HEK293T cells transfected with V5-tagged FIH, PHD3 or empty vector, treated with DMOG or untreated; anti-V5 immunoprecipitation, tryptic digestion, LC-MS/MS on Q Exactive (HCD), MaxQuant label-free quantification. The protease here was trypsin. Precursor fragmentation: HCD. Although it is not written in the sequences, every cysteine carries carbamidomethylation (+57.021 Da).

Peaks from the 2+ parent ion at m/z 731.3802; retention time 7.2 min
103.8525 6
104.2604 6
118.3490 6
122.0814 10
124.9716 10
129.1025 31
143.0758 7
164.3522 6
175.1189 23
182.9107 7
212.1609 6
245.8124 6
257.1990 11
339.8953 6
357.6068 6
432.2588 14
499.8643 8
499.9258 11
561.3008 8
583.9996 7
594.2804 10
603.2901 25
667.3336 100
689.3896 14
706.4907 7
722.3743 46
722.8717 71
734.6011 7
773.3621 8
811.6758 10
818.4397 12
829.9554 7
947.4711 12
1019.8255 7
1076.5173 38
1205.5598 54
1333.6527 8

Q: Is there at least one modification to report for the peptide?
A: The answer is no.

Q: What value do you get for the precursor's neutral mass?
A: 1460.746 Da, which is the difference m/z − 1.00728 multiplied by 2.

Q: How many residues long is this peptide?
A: 11 residues long.

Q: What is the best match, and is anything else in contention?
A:
1) KKEEEEKEKER (almost certain, 99%)

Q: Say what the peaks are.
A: y1 = 175.1189; y3 = 432.2588; y4 = 561.3008; y5 = 689.3896; y6 = 818.4397; y7 = 947.4711; y8 = 1076.5173; y9 = 1205.5598; y9++ = 603.2901; y10 = 1333.6527; y10++ = 667.3336; b2 = 257.1990; b6 = 773.3621; y9-H2O++ = 594.2804; prec-H2O++ = 722.3743; prec-NH3++ = 722.8717

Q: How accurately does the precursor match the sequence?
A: Theory gives m/z 731.3808; the error is then -0.8 ppm.

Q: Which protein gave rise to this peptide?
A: Splicing factor 3A subunit 1 (SF3A1, Q15459), residues 258 to 268.

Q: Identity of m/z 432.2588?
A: The signal at m/z 432.2588 is annotated y3: the last 3 residues (KER), charge 1+.

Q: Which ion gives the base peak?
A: The annotation at m/z 667.3336 is y10++, which stands for the last 10 residues (KEEEEKEKER), charge 2+.